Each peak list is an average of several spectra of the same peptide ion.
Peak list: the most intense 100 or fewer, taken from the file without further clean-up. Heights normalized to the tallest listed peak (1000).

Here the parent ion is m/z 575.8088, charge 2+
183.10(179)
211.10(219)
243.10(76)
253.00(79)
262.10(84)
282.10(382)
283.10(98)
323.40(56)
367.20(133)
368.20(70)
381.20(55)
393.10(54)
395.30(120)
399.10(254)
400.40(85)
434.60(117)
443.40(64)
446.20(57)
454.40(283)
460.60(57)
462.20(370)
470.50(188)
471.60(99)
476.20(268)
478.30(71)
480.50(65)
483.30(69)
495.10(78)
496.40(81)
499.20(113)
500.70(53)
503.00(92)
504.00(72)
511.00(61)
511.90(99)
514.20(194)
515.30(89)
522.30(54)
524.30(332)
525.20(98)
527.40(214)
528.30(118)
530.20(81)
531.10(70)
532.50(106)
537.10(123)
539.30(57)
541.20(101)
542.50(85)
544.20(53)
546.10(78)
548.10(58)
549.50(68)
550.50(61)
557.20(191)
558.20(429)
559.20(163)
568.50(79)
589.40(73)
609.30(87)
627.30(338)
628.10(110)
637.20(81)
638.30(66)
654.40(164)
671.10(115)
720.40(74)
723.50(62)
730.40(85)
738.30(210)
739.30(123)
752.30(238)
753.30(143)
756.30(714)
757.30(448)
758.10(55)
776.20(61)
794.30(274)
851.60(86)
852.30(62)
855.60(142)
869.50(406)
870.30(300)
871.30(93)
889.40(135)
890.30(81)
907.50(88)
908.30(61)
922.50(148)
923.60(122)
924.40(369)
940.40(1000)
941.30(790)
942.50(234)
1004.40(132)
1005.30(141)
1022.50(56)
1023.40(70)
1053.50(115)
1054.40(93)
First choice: PLAIELDHDK (very high, 99%)
Modified residues: none
Formula: C51H83N13O17
Cleavages seen: 9 of 9
Taxon: Escherichia coli
Residues the ladder does not order: none
Ions assigned: 183.10 (a2), 211.10 (b2), 262.10 (y2), 282.10 (b3), 367.20 (a4), 381.20 (y3-H2O), 395.30 (b4), 399.10 (y3), 514.20 (y4), 515.30 (y4 isotope), 524.30 (b5), 525.20 (b5 isotope), 527.40 (y9++), 627.30 (y5), 738.30 (y6-H2O), 752.30 (b7), 753.30 (b7 isotope), 756.30 (y6), 757.30 (y6 isotope), 852.30 (y7-NH3), 869.50 (y7), 889.40 (b8), 890.30 (b8 isotope), 940.40 (y8), 1004.40 (b9), 1053.50 (y9), 1054.40 (y9 isotope)

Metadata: Derived from Escherichia coli. Which fragmentation method? CID. The fragment scans are low resolution (about ±0.5 m/z).